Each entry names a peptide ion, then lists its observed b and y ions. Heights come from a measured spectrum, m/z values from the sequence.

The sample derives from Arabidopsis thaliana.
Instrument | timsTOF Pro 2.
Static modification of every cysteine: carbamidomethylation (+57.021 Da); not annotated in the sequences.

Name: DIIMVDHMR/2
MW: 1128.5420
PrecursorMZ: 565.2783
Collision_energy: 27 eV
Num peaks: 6
342.20 836 b3
443.22 942 y3
558.25 999 y4
657.31 659 y5
788.35 794 y6
901.44 638 y7

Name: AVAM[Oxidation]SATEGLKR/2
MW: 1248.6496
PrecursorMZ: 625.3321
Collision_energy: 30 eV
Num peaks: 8
389.19 293 b4
473.32 999 y4
476.22 801 b5
703.41 848 y6
774.45 293 y7
861.48 959 y8
1008.51 428 y9
1079.55 523 y10

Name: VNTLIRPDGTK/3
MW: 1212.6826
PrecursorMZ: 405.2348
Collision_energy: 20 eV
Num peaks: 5
305.18 512 y3
500.79 820 y9^2
557.81 999 y10^2
786.45 500 y7
899.53 604 y8

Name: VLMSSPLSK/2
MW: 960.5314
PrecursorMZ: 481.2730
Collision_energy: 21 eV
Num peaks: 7
347.23 79 y3
444.28 267 y4
531.31 153 y5
618.35 583 y6
728.40 79 b7
749.39 999 y7
862.47 587 y8

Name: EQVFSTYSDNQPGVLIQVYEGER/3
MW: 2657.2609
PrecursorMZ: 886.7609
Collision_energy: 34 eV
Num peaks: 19
361.18 746 y3
490.23 123 y4
497.25 999 y8^2
504.25 500 b4
631.84 709 y11^2
653.29 358 y5
680.37 777 y12^2
752.36 321 y6
855.39 345 b7
858.93 907 y15^2
880.42 691 y7
993.50 351 y8
1057.45 296 b9
1078.02 432 y19^2
1106.58 487 y9
1151.55 758 y20^2
1171.49 777 b10
1262.67 364 y11
1299.55 450 b11